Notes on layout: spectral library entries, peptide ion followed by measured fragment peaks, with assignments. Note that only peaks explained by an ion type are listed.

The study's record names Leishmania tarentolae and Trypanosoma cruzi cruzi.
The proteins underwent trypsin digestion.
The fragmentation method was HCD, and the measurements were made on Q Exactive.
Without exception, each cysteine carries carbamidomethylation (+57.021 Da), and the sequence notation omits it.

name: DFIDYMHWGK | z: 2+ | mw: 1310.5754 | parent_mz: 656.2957
peak;m/e;Height;assignment
1;104.053;0.02;immonium M
2;110.072;0.18;immonium H
3;120.081;0.23;immonium F
4;129.103;0.09;y1-H2O
5;130.086;0.03;y1-NH3
6;136.076;0.23;immonium Y
7;147.113;0.05;y1
8;159.092;0.02;immonium W
9;201.123;0.02;internal ID-CO
10;204.134;0.09;y2
11;229.118;0.05;internal ID
12;235.108;1.00;a2
13;263.103;0.46;b2
14;269.107;0.03;internal MH
15;279.098;0.02;internal DY
16;296.149;0.02;internal HW-CO
17;324.146;0.07;internal HW
18;376.185;0.04;b3
19;390.214;0.18;y3
20;432.169;0.04;internal YMH
21;455.186;0.03;internal MHW
22;468.705;0.02;y7 2+
23;491.214;0.03;b4
24;525.248;0.02;y8 2+
25;527.272;0.15;y4
26;547.198;0.11;internal DYMH
27;618.251;0.02;internal YMHW
28;658.315;0.09;y5
29;821.376;0.12;y6
30;918.388;0.02;y7-H2O
31;936.401;0.31;y7
32;1049.488;0.13;y8
//
Match confidence: 99%

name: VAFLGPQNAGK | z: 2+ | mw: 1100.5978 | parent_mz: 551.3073
peak;m/e;Height;assignment
1;84.081;0.03;immonium K-NH3
2;86.097;0.20;immonium L/I
3;101.072;0.03;immonium Q
4;120.081;1.00;immonium F
5;127.087;0.01;internal GP-CO
6;129.103;0.04;y1-H2O
7;143.118;0.30;a2
8;147.113;0.02;y1
9;155.082;0.02;internal GP
10;171.113;0.43;b2
11;186.124;0.01;y2-H2O
12;191.118;0.04;internal AF-CO
13;198.123;0.01;internal PQ-CO
14;204.135;0.04;y2
15;219.113;0.06;internal AF
16;226.118;0.05;internal PQ
17;233.165;0.27;internal FL-CO
18;261.160;0.09;internal FL
19;275.170;0.04;y3
20;283.139;0.03;internal GPQ
21;318.181;0.34;b3
22;332.197;0.01;internal AFL
23;340.161;0.03;internal PQN
24;372.189;0.01;y4-NH3
25;389.216;0.10;y4
26;397.182;0.03;internal GPQN
27;411.197;0.02;internal PQNA
28;460.293;0.02;a5
29;468.220;0.05;internal PQNAG
30;488.286;0.01;b5
31;500.245;0.02;y5-NH3
32;517.278;0.01;y5
33;597.298;0.02;y6-NH3
34;614.327;0.22;y6
35;654.323;0.03;y7-NH3
36;671.348;0.68;y7
37;784.434;0.21;y8
38;931.496;0.11;y9
39;1002.535;0.04;y10
//
Match confidence: 99%

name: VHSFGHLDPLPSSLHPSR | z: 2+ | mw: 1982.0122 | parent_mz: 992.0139
peak;m/e;Height;assignment
1;175.119;0.08;y1
2;237.135;0.31;b2
3;324.167;0.20;b3
4;359.203;0.37;y3
5;429.186;0.08;internal HSFG
6;496.266;0.10;y4
7;528.256;0.08;b5
8;637.318;0.09;a6
9;665.321;0.09;b6
10;696.378;0.05;y6
11;750.408;0.07;a7
12;778.395;0.12;b7
13;880.460;0.28;y8
14;893.427;0.42;b8
15;1090.602;1.00;y10
16;1205.618;0.23;y11
17;1318.721;0.14;y12
18;1455.785;0.09;y13
//
Match confidence: 99%